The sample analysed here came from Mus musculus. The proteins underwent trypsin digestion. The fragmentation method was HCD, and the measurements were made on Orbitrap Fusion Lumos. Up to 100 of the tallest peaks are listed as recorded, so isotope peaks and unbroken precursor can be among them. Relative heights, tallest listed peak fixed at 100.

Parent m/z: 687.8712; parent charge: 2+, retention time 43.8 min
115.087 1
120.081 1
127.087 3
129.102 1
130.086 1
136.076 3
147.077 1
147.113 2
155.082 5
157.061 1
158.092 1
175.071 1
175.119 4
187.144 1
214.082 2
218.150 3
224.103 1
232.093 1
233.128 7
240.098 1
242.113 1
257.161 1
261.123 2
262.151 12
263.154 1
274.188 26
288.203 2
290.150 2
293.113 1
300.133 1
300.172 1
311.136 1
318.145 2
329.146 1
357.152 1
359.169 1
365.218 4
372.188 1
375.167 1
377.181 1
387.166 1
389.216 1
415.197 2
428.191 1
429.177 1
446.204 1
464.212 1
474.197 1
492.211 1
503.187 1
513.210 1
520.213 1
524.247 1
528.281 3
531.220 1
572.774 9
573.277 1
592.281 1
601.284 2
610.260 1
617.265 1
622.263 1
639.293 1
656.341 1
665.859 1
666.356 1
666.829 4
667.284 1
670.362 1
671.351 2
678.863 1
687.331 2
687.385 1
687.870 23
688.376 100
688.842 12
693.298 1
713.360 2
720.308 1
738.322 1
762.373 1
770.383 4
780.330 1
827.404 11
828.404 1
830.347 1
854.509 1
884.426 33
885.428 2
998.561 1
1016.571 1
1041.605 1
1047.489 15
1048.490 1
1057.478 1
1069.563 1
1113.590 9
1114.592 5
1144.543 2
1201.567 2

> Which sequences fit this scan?
TIRLELQGSN[Deamidated]SR, high

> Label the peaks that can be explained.
| m/z | ion |
|---|---|
| 158.09 | y1-NH3 |
| 175.12 | y1 |
| 187.14 | a2 |
| 262.15 | y2 |
| 263.15 | y2 isotope |
| 359.17 | y3-H2O |
| 377.18 | y3 |
| 464.21 | y4 |
| 678.86 | p-H2O 2+ |
| 687.87 | p 2+ |
| 762.37 | y7 |
| 854.51 | b7 |
| 998.56 | b9 |
| 1113.59 | b10 |
| 1114.59 | b10 isotope |

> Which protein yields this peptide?
Nucleolin (Ncl, P09405), residues 553 to 564.

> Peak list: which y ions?
y1, y2, y3, y4 and y7.

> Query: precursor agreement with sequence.
The error is +1.1 ppm, given a calculated m/z of 687.8704.